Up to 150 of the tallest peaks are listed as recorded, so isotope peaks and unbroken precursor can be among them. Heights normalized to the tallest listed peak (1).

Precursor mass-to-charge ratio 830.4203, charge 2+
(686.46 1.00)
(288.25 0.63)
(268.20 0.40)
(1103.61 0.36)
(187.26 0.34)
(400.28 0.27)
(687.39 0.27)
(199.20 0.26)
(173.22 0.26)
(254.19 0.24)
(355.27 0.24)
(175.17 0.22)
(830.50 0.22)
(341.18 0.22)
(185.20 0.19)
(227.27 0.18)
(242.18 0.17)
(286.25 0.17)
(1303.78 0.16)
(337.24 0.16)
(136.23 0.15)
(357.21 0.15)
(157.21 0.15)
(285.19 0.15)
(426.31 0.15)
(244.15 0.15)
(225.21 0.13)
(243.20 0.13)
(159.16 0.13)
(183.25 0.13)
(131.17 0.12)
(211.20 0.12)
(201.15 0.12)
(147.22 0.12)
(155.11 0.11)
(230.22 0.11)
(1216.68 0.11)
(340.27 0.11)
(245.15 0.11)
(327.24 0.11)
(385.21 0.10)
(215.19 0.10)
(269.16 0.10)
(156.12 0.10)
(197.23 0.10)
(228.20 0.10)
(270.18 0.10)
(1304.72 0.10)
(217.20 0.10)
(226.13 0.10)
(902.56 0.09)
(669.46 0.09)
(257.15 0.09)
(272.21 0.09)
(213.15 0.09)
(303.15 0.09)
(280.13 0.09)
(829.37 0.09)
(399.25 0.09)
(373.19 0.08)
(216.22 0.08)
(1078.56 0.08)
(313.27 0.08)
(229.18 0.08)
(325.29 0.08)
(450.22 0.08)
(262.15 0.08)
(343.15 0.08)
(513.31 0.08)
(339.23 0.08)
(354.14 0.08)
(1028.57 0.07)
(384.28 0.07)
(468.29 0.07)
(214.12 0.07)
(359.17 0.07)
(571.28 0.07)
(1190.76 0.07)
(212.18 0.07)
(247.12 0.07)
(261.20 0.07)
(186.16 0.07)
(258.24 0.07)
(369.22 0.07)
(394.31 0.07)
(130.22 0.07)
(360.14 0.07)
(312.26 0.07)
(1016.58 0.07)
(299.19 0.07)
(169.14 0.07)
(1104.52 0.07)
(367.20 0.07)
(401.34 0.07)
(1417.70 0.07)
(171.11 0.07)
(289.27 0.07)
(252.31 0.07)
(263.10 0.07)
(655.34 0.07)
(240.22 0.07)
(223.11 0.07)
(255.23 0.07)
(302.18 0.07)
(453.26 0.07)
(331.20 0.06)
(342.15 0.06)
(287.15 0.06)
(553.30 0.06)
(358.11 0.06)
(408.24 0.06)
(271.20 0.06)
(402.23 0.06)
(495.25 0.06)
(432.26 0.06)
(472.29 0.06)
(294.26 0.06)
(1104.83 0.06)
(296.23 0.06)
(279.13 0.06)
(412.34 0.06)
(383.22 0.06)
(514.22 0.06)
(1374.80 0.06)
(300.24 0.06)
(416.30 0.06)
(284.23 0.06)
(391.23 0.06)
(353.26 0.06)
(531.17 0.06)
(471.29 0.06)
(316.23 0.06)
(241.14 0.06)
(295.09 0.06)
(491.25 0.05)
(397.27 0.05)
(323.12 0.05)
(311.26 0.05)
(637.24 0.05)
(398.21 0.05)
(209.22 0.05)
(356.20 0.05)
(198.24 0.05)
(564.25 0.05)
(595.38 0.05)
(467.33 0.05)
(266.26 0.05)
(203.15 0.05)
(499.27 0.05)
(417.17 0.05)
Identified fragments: 686.46 y5; 288.25 y2; 268.20 b3-18; 1103.61 y9; 687.39 y5+i; 173.22 b2; 175.17 y1; 286.25 b3; 1303.78 y11; 357.21 b4; 157.21 y1-18; 426.31 b5-18; 159.16 W immonium; 155.11 b2-18; 1216.68 y10; 1304.72 y11+i; 902.56 y7; 339.23 b4-18; 1016.58 y8; 1104.52 y9+i; 1374.80 y12; 416.30 a5
Suggested sequence: ATLASISNTDPWDIR
Chance of being right: 99%
Not ruled out: -
PTMs: none
Monoisotopic mass: 1658.8264 Da
Precursor error: -0.2 ppm
Cleavages seen: 10 of 14
Measured neutral mass: 1658.826 Da
Order not shown by the fragments: A1-T2, T9-D10, P11-D13

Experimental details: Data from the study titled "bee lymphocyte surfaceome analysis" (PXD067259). Sample: Apis mellifera. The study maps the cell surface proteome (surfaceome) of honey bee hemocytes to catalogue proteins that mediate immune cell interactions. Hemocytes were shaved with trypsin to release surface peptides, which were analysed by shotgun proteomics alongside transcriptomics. Sample details: material: hemocytes; extract: cell-surface tryptic shaving peptides. The proteins underwent trypsin digestion. Instrument: Orbitrap Exploris 240; fragmentation: HCD. Fragments were measured at unit resolution, so match them within 0.5 m/z.